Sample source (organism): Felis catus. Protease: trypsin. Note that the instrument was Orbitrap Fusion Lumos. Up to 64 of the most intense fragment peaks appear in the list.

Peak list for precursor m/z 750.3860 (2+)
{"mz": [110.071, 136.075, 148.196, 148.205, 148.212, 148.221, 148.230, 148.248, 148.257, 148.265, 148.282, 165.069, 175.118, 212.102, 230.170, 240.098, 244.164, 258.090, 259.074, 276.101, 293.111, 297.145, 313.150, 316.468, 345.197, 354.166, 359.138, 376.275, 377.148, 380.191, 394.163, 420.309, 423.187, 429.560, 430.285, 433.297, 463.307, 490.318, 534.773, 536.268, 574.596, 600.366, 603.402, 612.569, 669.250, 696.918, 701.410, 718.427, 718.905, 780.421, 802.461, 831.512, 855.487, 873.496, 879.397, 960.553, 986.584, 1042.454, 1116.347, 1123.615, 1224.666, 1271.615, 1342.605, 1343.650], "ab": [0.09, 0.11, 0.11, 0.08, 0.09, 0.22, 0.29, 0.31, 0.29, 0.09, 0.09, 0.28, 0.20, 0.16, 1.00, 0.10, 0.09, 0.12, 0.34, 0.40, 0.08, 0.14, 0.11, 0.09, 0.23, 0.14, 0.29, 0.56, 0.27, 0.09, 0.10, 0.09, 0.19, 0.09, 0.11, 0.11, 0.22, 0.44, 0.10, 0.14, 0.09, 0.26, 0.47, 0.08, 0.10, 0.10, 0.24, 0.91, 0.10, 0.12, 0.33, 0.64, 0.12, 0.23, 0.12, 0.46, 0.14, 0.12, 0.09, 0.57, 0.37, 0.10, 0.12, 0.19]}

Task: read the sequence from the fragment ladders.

Precursor (2+) at m/z 750.3860: neutral mass 1498.757 Da.

Reading the y ions from the C-terminus, with water plus a proton (19.018) as the start:
y1 376.275: +357.257 = K(+229.16)
y2 490.318: +114.043 = N
y3 603.402: +113.084 = L/I
y4 718.427: +115.025 = D
y5 831.512: +113.085 = L/I
y6 960.553: +129.041 = E
y7 1123.615: +163.062 = Y
y8 1224.666: +101.051 = T
Between the last y ion and the whole peptide (MH+): 275.10 = perhaps M(+15.99) + Q (order unknown)

b series, read from the N-terminus, starting from a proton (1.007):
b2 276.101: +275.094 = perhaps M(+15.99) + Q (order unknown)
b3 377.148: +101.047 = T
b5 669.250: +292.102 = perhaps E + Y (order unknown)

These steps get as far as [275.094 Da]TYELDLNK(tmt), leaving the gaps open. L stands for leucine or isoleucine, which have the same mass.

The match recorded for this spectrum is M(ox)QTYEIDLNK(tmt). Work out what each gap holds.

- M(ox)Q: calculated 275.094, observed 275.094
The peptide's calculated mass is 1498.754 Da.

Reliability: confident
Ions assigned: {"136.075": "immonium Y", "212.102": "b2-CH4SO", "230.170": "intact tag", "258.090": "b2-H2O", "259.074": "b2-NH3", "276.101": "b2", "293.111": "int YE", "313.150": "b3-CH4SO", "359.138": "b3-H2O", "376.275": "y1", "377.148": "b3", "394.163": "int TYE", "490.318": "y2", "603.402": "y3", "669.250": "b5", "718.427": "y4", "831.512": "y5", "960.553": "y6", "1123.615": "y7", "1224.666": "y8"}